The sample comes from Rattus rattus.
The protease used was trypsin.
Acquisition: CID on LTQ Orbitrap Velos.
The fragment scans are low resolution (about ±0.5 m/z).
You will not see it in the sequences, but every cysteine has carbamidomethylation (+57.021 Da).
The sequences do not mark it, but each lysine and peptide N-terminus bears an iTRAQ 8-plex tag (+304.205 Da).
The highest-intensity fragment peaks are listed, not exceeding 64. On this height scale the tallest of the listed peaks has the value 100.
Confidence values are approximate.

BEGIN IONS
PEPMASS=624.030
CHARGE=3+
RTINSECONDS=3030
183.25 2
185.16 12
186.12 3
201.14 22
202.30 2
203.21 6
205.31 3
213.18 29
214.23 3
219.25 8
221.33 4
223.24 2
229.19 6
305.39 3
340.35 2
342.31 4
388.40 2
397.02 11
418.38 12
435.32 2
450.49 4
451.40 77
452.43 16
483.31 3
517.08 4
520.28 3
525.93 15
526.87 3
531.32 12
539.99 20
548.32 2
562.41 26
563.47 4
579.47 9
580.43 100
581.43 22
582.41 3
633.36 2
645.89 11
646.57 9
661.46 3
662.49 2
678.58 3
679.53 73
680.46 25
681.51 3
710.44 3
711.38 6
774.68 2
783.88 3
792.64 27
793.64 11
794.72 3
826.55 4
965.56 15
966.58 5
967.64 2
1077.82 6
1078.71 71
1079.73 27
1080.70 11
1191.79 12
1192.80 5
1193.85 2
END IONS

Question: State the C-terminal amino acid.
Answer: K, lysine.

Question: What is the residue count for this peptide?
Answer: 11 amino acid residues.

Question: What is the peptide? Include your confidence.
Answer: LLDM(ox)DGIIVEK [99%]

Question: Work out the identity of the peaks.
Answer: y1 +K 451.40, y2 +E 580.43, y3 +V 679.53, y3++ 340.35, y4 +I 792.64, y4++ 397.02, y7 +DGI 1077.82, b1 +L 418.38, b3 +LD 646.57, b6 +M(ox)DG 965.56, b6++ 483.31, b7 +I 1078.71, b8 +I 1191.79, b9++ +V 645.89, b10++ +E 710.44, y2-H2O 562.41, y4-H2O 774.68, y1 iso1 452.43, y2 iso1 581.43, y3 iso1 680.46, y4 iso1 793.64, b6 iso1 966.58, b7 iso1 1079.73, b8 iso1 1192.80

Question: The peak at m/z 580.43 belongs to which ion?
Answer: The annotation at m/z 580.43 is y2, which stands for the last 2 residues (EK), charge 1+.

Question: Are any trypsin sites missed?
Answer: It has none.

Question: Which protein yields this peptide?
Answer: Eukaryotic translation initiation factor 3 subunit A (Eif3a, Q1JU68, Rattus norvegicus), residues 341 to 351.

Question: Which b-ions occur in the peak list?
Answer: b1, b3, b6, b7, b8, b9 and b10.